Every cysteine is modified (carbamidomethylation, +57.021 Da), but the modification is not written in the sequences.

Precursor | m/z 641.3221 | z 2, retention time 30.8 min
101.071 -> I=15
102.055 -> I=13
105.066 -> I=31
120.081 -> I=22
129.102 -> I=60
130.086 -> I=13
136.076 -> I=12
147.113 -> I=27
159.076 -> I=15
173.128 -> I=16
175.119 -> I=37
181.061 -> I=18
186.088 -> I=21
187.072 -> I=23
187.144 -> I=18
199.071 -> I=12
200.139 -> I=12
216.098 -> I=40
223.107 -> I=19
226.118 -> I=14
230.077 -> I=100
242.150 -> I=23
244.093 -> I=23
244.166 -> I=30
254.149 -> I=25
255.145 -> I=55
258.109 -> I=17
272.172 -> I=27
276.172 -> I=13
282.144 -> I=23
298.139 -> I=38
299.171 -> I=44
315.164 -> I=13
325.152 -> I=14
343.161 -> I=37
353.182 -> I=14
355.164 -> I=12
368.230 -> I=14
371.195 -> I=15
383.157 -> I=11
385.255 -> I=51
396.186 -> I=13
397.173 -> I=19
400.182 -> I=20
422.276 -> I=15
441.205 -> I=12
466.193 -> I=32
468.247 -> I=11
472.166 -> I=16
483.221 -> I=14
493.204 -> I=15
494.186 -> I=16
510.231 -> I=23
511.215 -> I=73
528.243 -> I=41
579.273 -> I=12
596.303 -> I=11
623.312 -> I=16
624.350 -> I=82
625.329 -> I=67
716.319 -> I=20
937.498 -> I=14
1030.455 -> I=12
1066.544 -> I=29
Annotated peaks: 147.11: y1 | 422.28: y3 | 937.50: y8 | 1066.54: y9 | 216.10: b2 | 129.10: y1-H2O | 130.09: y1-NH3 | 199.07: b2-NH3 | 101.07: imm. Q | 102.06: imm. E | 120.08: imm. F
Assignment: SQEDTEAVFKK [90%]
Mods: none | Chemical formula: C55H88N14O21 | Calculated mass: 1280.6248 Da | Intensity explained: 16% | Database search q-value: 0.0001 | Protein match: U3 small nucleolar RNA-associated protein 6 homolog (UTP6, Q9NYH9) | Residues: 453-463 | Organism: Homo sapiens | Observed mass: 1280.630 Da | Order not fixed by the main ion series: S1-Q2, D4-V8, F9-K10

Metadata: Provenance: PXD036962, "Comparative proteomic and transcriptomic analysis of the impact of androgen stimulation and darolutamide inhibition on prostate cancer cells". Species of origin: Homo sapiens. Sample conditions: strain: VCaP; material: prostate cancer cell line. Peptides were produced with trypsin as the protease. Setup: Q Exactive Plus, HCD.